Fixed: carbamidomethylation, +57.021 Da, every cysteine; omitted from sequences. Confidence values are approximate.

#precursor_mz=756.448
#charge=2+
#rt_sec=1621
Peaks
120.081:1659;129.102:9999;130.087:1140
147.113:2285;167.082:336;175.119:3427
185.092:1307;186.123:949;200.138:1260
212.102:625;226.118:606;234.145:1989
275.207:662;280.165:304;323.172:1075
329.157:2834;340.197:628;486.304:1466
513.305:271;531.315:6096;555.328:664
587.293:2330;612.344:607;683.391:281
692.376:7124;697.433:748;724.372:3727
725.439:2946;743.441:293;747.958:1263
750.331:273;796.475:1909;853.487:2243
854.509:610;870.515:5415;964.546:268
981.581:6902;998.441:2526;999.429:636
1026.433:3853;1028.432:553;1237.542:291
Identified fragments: 129.102 y1-H2O, 130.087 y1-NH3, 147.113 y1, 234.145 y2, 329.157 b3, 513.305 y5-H2O, 531.315 y5, 555.328 b5, 612.344 b6, 683.391 b14^2, 697.433 a7, 725.439 b7, 796.475 b8, 853.487 b9, 964.546 b10-NH3, 981.581 b10
Candidate peptides:
1) RGDIIGIAGKPSLSK | 99%
Chemical formula: C66H118N20O20; Monoisotopic mass: 1510.8831 Da; Share of listed intensity explained: 49%; Cleavages seen: 9 of 14; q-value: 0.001; Protein's organism: Leishmania mexicana; Measured neutral mass: 1510.881 Da; Order not fixed by the main ion series: R1-D3, P11-L13

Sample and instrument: The sample material stems from Leishmania mexicana MHOM/GT/2001/U1103. Digested with trypsin. MS instrument: Q Exactive.